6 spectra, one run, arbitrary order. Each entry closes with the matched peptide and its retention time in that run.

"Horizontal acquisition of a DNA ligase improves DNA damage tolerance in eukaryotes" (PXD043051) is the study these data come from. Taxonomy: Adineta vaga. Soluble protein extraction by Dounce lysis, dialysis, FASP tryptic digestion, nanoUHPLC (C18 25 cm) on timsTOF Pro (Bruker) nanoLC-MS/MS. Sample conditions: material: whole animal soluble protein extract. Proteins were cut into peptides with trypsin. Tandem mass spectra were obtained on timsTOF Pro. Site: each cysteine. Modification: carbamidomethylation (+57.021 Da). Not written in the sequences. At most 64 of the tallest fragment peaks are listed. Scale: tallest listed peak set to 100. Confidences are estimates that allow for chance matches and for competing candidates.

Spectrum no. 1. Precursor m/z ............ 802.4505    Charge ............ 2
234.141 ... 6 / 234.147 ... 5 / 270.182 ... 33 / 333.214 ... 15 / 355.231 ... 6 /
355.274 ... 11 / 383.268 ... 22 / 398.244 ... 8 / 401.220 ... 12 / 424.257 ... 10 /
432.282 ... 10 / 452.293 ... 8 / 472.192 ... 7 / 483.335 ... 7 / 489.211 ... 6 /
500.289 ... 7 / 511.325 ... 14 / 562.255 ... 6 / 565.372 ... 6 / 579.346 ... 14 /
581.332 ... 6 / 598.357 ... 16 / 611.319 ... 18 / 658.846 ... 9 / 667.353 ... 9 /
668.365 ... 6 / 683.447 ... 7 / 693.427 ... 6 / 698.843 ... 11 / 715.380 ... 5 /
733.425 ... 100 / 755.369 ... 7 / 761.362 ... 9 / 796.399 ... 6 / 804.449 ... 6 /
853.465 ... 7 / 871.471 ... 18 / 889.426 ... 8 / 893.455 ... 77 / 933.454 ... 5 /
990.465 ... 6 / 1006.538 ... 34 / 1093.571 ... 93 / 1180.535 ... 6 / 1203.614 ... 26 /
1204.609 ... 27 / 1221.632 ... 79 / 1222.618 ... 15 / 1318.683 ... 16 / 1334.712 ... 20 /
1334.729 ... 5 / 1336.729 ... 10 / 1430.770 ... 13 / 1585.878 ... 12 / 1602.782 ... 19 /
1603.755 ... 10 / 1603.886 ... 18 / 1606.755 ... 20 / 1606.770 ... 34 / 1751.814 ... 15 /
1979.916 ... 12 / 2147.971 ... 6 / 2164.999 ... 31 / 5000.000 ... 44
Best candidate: GVLIQSLCPGFVVSK
ID confidence: secure, 99%
Peak labels: y7 at 733.425; y10 at 1093.571; y11 at 1221.632; y8 at 893.455; y9 at 1006.538; b3 at 270.182; y11-NH3 at 1204.609; y11-H2O at 1203.614; b4 at 383.268; y12 at 1334.712; prec at 1603.886; y11++ at 611.319; b8 at 871.471; b6 at 598.357; y3 at 333.214; b5 at 511.325; y5 at 579.346; y13-NH3 at 1430.770; PGFV internal at 401.220; y4 at 432.282; b8-H2O at 853.465; PGFVV internal at 500.289; b6-NH3 at 581.332; QSLC internal at 489.211; b7-H2O at 693.427; y2 at 234.147
tR = 72.9 min

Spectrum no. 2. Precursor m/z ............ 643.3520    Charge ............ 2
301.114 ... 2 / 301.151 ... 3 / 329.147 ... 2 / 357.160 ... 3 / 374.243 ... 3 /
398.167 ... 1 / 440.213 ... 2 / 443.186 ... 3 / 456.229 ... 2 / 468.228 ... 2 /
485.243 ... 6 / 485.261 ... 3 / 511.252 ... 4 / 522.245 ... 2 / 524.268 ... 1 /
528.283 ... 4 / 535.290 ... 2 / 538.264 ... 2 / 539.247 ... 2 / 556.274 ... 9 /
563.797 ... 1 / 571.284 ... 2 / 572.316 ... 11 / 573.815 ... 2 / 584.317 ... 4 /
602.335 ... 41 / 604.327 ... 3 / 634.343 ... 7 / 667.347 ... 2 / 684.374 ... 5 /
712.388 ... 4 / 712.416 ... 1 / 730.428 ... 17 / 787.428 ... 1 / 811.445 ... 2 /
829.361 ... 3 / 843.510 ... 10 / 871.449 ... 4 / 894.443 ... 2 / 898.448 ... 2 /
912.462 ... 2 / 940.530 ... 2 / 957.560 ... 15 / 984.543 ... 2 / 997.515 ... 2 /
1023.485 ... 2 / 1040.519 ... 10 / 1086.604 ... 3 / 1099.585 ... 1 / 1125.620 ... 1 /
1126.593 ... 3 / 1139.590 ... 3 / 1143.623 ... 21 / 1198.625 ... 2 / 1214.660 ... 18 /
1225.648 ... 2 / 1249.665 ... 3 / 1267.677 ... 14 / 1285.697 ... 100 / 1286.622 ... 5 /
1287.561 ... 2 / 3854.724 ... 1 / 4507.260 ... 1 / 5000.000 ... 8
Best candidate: AAGENLKPMQVK
ID confidence: secure, 99%
Peak labels: prec at 1285.697; y5 at 602.335; y10 at 1143.623; y11 at 1214.660; y6 at 730.428; y8 at 957.560; y10++ at 572.316; y7 at 843.510; b10 at 1040.519; b6 at 556.274; prec-H2O++ at 634.343; b7 at 684.374; a6 at 528.283; PMQ internal at 357.160; y10-NH3 at 1126.593; b11 at 1139.590; y3 at 374.243; y9 at 1086.604; a4 at 301.151; b5 at 443.186; GEN internal at 301.114; b9 at 912.462; PMQV internal at 456.229; b7-NH3 at 667.347; b6-NH3 at 539.247; y9-NH3++ at 535.290; b10-NH3 at 1023.485; b6-H2O at 538.264; y8-NH3 at 940.530; b4 at 329.147; b9-H2O at 894.443; y10-H2O at 1125.620; y10-NH3++ at 563.797
tR = 17.3 min

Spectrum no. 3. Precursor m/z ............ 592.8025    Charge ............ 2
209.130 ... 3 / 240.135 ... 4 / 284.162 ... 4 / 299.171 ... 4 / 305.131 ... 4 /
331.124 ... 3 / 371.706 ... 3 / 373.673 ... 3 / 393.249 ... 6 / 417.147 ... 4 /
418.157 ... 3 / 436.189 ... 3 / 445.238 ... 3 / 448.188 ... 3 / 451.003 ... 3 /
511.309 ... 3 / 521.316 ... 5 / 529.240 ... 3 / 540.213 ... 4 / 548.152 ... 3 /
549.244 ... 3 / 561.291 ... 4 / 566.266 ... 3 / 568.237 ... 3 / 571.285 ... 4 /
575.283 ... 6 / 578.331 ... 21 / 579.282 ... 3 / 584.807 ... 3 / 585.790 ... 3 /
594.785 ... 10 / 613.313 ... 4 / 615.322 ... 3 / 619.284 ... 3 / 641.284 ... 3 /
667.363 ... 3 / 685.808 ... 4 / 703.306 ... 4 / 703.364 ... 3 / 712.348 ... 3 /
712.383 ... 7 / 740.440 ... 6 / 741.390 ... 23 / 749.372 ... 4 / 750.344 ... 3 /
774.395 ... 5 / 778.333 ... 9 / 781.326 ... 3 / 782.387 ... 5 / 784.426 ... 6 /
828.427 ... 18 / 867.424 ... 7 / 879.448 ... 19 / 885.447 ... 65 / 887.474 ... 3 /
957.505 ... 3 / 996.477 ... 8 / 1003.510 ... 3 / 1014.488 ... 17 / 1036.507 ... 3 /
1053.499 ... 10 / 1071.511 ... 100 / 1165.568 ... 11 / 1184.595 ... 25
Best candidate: IGEGSYGQVFK
ID confidence: secure, 99%
Peak labels: y10 at 1071.511; y8 at 885.447; prec at 1184.595; y6 at 741.390; y5 at 578.331; y7 at 828.427; y9 at 1014.488; y10-H2O at 1053.499; y9-H2O at 996.477; y8-H2O at 867.424; y3 at 393.249; y4 at 521.316; GEGS internal at 331.124
tR = 38.9 min

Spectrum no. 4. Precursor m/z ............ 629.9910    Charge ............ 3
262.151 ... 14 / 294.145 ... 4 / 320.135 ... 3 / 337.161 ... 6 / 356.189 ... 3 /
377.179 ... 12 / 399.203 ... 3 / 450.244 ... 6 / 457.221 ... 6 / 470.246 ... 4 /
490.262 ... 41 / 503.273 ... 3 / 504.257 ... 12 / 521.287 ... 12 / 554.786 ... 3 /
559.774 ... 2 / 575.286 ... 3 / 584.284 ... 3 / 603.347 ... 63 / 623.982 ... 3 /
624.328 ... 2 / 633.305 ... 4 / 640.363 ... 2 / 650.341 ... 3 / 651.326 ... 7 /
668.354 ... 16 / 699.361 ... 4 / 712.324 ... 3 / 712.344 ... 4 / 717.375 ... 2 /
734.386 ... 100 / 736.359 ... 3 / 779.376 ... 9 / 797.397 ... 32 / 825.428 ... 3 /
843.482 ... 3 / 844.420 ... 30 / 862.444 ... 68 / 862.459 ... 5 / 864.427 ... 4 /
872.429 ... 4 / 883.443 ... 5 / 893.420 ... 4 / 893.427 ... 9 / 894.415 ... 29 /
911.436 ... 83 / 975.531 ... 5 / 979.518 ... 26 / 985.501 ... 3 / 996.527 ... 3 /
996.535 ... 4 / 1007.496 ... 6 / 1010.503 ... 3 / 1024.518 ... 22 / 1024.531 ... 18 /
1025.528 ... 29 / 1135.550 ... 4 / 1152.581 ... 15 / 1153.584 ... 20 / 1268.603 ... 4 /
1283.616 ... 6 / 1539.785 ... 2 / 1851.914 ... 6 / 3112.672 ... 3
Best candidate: QAHIAFENVQM[+15.9949]LLDSR
ID confidence: probable, 90%
Peak labels: b8 at 911.436; y5 at 603.347; y4 at 490.262; b7 at 797.397; b8-NH3 at 894.415; b6 at 668.354; y2 at 262.151; b5-NH3 at 504.257; b5 at 521.287; y3 at 377.179; b7-H2O at 779.376; b8-H2O at 893.427; b6-NH3 at 651.326; b4 at 450.244; b3 at 337.161; a8 at 883.443; b9 at 1010.503; b5-H2O at 503.273; b7++ at 399.203; prec-H2O+++ at 623.982; b3-NH3 at 320.135; b6-H2O at 650.341
tR = 74.2 min

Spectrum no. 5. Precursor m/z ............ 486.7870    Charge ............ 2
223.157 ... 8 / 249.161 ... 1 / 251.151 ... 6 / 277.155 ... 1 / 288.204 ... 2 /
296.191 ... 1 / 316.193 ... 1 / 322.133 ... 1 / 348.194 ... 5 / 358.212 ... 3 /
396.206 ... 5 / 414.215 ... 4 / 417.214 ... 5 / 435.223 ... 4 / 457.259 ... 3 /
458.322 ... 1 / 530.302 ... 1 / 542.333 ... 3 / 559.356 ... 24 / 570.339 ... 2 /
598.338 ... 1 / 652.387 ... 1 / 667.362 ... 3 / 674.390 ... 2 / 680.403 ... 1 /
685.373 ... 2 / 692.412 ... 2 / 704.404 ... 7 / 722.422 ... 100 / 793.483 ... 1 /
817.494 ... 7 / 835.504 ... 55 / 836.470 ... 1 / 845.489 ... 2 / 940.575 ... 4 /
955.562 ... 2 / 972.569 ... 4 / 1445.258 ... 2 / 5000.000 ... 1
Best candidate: HLYALSIR
ID confidence: secure, 99%
Peak labels: y6 at 722.422; y7 at 835.504; y5 at 559.356; a2 at 223.157; y7-H2O at 817.494; b2 at 251.151; LYA internal at 348.194; b3-H2O at 396.206; YALS internal at 435.223; prec at 972.569; b3 at 414.215; y3-NH3 at 358.212; b6-H2O at 667.362; y5-NH3 at 542.333; a5 at 570.339; b6 at 685.373; y2 at 288.204; b5 at 598.338; LY-CO internal at 249.161; LY internal at 277.155
tR = 31.6 min

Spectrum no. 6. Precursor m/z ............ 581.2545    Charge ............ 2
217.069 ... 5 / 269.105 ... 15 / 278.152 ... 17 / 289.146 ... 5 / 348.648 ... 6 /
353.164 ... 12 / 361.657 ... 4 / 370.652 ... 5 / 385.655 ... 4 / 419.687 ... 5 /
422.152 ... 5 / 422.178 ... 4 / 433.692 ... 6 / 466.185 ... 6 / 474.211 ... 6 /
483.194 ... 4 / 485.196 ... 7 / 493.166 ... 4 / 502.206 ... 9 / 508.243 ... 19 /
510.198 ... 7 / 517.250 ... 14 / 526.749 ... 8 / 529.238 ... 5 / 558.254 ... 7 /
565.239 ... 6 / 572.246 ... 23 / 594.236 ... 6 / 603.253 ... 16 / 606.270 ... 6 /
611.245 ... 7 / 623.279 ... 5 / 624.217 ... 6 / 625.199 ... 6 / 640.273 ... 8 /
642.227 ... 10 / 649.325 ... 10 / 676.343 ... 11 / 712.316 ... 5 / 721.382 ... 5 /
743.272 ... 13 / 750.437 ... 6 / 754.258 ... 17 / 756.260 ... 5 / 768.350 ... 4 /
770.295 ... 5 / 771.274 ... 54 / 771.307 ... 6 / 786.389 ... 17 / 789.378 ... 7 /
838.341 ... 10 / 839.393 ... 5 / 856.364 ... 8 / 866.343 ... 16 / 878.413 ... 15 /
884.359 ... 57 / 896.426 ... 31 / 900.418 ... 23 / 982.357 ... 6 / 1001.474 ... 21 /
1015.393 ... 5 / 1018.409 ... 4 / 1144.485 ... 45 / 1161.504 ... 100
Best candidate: CTNHEELMK
ID confidence: secure, 99%
Peak labels: prec at 1161.504; b7 at 884.359; b6 at 771.274; y7 at 900.418; prec-H2O++ at 572.246; y8 at 1001.474; y2 at 278.152; b6-NH3 at 754.258; y6 at 786.389; b7-H2O at 866.343; y5 at 649.325; b5 at 642.227; a7 at 856.364; NHEE internal at 510.198; b5-NH3 at 625.199; b5-H2O at 624.217; b8 at 1015.393
tR = 5.1 min